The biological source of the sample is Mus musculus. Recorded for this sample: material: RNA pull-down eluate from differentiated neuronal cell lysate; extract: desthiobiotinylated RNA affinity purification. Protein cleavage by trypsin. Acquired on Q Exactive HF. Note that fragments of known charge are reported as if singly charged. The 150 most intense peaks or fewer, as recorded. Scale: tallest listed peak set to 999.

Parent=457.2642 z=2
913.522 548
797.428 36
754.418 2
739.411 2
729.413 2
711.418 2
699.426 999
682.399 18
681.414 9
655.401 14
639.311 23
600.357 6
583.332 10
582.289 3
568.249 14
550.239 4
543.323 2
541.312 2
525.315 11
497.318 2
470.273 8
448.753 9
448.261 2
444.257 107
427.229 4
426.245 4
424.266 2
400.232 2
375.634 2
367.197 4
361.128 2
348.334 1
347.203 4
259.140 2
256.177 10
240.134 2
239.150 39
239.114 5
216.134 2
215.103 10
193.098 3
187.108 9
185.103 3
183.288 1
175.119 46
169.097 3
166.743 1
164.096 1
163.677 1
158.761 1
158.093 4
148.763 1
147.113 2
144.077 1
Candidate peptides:
- VDVRPATR - 90%
PTMs: none | Molecular formula: C38H68N14O12 | Mass error: -0.3 ppm | Share of listed intensity explained: 92% | Bonds covered: 5 of 7 | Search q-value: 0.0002 | Taxon: Mus musculus | Neutral mass: 912.514 Da
Peak identities:
m/z 158.093: y(1)-NH3+
m/z 169.097: int. PA
m/z 175.119: y(1)+
m/z 187.108: a(2)+
m/z 215.103: b(2)+
m/z 256.177: int. VR
m/z 259.140: y(2)-NH3+
m/z 347.203: y(3)+
m/z 424.266: int. VRPA
m/z 426.245: y(4)-H2O+
m/z 427.229: y(4)-NH3+
m/z 444.257: y(4)+
m/z 448.261: precursor-H2O++
m/z 448.753: precursor-NH3++
m/z 470.273: b(4)+
m/z 583.332: y(5)-NH3+
m/z 600.357: y(5)+
m/z 681.414: y(6)-H2O+
m/z 682.399: y(6)-NH3+
m/z 699.426: y(6)+
m/z 711.418: a(7)+
m/z 739.411: b(7)+
m/z 797.428: y(7)-NH3+
m/z 913.522: precursor+